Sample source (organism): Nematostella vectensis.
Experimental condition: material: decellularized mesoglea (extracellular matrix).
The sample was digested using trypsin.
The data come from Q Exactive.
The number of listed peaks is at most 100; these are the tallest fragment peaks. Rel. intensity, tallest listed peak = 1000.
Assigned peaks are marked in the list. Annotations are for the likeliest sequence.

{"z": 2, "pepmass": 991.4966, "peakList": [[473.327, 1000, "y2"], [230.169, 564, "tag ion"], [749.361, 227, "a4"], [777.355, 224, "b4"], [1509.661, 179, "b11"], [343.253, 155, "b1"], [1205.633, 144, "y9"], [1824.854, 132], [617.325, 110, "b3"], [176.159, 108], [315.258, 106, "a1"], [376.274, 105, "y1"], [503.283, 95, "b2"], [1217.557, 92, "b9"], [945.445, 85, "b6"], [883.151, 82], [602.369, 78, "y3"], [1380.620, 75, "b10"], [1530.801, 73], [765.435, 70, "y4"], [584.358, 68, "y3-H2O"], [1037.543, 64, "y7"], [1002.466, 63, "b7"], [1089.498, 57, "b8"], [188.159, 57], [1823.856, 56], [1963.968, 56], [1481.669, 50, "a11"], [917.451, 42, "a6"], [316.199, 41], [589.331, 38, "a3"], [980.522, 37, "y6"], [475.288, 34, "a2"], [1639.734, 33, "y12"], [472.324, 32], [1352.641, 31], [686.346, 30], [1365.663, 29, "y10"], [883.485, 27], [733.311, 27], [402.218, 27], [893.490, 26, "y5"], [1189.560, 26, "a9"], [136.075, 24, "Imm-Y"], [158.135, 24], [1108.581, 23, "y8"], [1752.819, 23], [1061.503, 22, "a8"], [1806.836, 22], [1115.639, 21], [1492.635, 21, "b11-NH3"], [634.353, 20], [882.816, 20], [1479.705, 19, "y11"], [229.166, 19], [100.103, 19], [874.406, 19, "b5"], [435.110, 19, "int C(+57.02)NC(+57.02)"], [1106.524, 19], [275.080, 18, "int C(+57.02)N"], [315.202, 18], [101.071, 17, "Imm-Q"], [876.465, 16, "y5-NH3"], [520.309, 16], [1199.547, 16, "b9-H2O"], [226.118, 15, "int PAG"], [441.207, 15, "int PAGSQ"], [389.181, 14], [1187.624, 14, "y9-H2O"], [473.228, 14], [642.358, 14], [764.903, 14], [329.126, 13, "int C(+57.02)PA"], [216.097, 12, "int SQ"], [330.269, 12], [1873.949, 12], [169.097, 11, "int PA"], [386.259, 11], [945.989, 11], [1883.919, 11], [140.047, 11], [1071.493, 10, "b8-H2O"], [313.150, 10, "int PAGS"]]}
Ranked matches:
1. (+229.16)-LC(+57.02)NC(+57.02)PAGSQYEPK(+229.16)	99%
Error: -0.8 ppm
Bond coverage: 12 of 12
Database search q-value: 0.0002
Species: Nematostella vectensis
Observed mass: 1980.979 Da
Stretches of unproven order: none